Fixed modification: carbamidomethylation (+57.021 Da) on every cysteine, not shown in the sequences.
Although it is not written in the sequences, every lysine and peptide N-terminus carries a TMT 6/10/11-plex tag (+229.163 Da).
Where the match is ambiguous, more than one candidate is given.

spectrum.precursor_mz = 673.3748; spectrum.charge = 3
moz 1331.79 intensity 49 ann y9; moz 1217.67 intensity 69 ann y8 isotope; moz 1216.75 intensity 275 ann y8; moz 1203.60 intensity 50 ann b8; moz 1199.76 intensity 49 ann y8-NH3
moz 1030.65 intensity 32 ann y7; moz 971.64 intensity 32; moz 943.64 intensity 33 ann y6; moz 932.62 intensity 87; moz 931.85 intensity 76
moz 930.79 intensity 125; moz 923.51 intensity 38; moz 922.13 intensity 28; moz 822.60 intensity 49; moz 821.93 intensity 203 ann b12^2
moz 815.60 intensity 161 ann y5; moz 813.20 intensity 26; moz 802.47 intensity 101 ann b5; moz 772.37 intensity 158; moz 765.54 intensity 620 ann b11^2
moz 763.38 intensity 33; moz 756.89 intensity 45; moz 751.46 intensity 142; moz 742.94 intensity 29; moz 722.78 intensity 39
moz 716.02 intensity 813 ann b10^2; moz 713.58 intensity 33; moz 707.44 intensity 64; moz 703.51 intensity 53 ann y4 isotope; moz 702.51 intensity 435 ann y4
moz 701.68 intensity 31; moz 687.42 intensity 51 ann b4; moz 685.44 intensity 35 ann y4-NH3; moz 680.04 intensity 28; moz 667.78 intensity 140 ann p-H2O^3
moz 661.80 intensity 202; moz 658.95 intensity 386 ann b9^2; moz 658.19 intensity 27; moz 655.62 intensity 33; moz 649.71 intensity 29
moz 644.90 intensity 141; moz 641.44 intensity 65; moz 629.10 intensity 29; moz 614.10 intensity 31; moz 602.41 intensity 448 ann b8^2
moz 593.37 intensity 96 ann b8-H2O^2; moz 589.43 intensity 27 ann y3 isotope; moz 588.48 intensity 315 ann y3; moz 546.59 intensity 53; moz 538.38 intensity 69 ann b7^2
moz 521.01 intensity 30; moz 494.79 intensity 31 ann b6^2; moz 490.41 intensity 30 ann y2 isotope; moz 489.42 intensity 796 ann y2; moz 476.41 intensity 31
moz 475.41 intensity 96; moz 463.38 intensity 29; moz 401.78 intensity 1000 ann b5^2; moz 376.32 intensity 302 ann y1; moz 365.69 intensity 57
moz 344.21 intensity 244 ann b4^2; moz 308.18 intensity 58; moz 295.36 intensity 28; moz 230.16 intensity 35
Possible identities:
1) REGDDWSQLNVLK - 99%
Mods: only the fixed ones; Monoisotopic mass: 2017.0998 Da; Error: +1.4 ppm; Share of listed intensity explained: 77%; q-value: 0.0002; Neutral mass: 2017.103 Da

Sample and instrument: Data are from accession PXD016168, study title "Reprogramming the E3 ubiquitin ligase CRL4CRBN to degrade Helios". Source species: Homo sapiens. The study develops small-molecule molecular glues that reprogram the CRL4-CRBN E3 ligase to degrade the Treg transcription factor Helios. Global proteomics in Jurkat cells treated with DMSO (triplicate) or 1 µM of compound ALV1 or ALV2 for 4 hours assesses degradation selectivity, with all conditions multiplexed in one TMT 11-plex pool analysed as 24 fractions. The sample: run type: fraction series; strain: Jurkat; material: cells; health: T-cell acute lymphoblastic leukemia cell line; time: 4 hours; tmt channels: vehicle (DMSO) x3, ALV1 1 µM, ALV2 1 µM; fraction: 22. The digesting enzyme was trypsin. Instrument: Orbitrap Fusion Lumos (fragmentation by CID). Expect fragment mass errors of up to 0.5 m/z.